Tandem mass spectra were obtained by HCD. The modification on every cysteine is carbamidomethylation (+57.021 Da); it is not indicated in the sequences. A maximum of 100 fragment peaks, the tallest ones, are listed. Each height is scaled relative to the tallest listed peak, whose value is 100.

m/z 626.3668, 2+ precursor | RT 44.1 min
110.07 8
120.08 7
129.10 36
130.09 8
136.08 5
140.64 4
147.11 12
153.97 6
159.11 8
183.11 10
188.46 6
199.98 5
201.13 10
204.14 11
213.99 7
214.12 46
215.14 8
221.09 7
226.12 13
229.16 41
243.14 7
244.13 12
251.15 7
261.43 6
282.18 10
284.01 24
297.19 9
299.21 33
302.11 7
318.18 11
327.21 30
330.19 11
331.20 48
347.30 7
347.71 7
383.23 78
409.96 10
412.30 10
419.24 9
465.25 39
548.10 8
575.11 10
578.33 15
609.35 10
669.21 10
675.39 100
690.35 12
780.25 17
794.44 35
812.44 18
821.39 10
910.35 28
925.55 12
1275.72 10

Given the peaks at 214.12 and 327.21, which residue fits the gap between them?
The distance between the peaks is 113.09, which fits the residue mass of leucine or isoleucine (L/I), 113.08.

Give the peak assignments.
{"110.07": "imm(H)", "120.08": "imm(F)", "129.10": "y1-H2O+", "130.09": "y1-NH3+", "147.11": "y1+", "204.14": "y2+", "214.12": "b3+", "244.13": "y3-NH3+", "299.21": "a4+", "318.18": "y4+", "327.21": "b4+", "465.25": "y5+", "578.33": "y6+", "675.39": "y7+", "812.44": "y8+"}

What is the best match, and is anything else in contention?
GGVLLHPIFGGGK - 0.99

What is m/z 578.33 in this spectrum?
Ion y6+ is the peak at m/z 578.33: the last 6 residues (IFGGGK), charge 1+.

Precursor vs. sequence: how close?
We calculate m/z 626.3640, so the error is +4.4 ppm.